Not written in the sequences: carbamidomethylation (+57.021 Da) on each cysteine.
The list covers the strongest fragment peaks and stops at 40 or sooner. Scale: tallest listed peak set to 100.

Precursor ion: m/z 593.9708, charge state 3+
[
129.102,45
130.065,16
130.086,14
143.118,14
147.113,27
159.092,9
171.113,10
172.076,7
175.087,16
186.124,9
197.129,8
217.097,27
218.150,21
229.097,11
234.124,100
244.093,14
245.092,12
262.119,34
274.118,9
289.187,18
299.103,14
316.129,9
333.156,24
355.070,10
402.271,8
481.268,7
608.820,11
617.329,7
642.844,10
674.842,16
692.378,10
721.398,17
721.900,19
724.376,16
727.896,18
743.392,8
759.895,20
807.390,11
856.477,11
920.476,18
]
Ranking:
  NFAVDQGKLEEM[Oxidation]IAAK, high
Elemental formula: C77H126N20O26S | Monoisotopic mass: 1778.8873 Da | Precursor mass error: +1.8 ppm | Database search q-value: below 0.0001 | From protein: Transaldolase (tal, B6ERE2) | Order not fixed by the main ion series: N1-F2, Q6-K8, E10-M12
Peak labels: 234.12 -> a2, 129.10 -> y1-18, 262.12 -> b2, 147.11 -> y1, 333.16 -> b3, 218.15 -> y2, 759.90 -> y14^2, 289.19 -> y3, 920.48 -> y8, 727.90 -> y14-64^2, 674.84 -> y12^2, 724.38 -> y13^2, 130.09 -> y1-17, 244.09 -> int DQ, 143.12 -> int AV-28, 245.09 -> b2-17, 807.39 -> y7, 608.82 -> y11-17^2, 856.48 -> y8-64, 692.38 -> y13-64^2, 642.84 -> y12-64^2, 171.11 -> int AV, 186.12 -> int GK, 316.13 -> b3-17, 402.27 -> y4, 743.39 -> y7-64, 617.33 -> y11^2

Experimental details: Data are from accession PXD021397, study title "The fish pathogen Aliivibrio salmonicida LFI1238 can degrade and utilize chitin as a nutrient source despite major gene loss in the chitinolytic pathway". The analysed material came from Aliivibrio salmonicida LFI1238. Experimental condition: strain: LFI1238; medium: minimal medium with 1% beta-chitin as sole carbon source; time: mid-exponential phase. Proteins were proteolysed with trypsin. The fragmentation method was HCD, and the measurements were made on Q Exactive.